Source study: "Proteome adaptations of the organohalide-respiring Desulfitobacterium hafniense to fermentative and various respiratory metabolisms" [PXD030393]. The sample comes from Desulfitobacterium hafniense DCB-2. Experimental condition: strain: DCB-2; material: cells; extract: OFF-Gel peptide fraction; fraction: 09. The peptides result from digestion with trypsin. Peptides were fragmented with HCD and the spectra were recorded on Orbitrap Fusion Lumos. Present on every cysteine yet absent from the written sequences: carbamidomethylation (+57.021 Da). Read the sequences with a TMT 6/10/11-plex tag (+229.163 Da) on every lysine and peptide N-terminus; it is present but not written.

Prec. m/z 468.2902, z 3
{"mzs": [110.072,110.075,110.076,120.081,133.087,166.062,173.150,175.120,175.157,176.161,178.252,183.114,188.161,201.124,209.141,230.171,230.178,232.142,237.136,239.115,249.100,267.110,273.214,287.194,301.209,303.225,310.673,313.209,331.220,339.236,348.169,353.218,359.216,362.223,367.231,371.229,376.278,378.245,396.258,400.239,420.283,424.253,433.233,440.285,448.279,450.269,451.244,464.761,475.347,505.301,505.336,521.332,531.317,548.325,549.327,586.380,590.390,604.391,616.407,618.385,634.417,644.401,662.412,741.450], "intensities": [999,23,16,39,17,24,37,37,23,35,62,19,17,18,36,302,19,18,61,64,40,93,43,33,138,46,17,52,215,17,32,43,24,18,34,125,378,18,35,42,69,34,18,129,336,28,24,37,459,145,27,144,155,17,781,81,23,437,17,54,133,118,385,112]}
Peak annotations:
376.278 → y1 +K
475.347 → y2 +V
604.391 → y3 +E
741.450 → y4 +H
371.229 → y4^2+
301.209 → b1 +A
448.279 → b2 +F
549.327 → b3 +T
662.412 → b4 +I
400.239 → b5^2+ +H
464.761 → b6^2+ +E
586.380 → y3-H2O
362.223 → y4-H2O^2+
531.317 → b3-H2O
644.401 → b4-H2O
273.214 → a1
420.283 → a2
521.332 → a3
634.417 → a4
239.115 → int. HE-CO
249.100 → int. HE-H2O
267.110 → int. HE
110.072 → immonium H
120.081 → immonium F
230.171 → whole tag
Rank 1: AFTIHEVK, secure
PTMs: only the fixed ones
Chemical formula: C60[13C]8H109N13[15N]2O16
Intensity explained: 78%
Bonds covered: 7 of 7
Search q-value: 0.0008
Species: Desulfitobacterium hafniense
Precursor neutral mass: 1401.849 Da
Peptide ends: one end was not made by the enzyme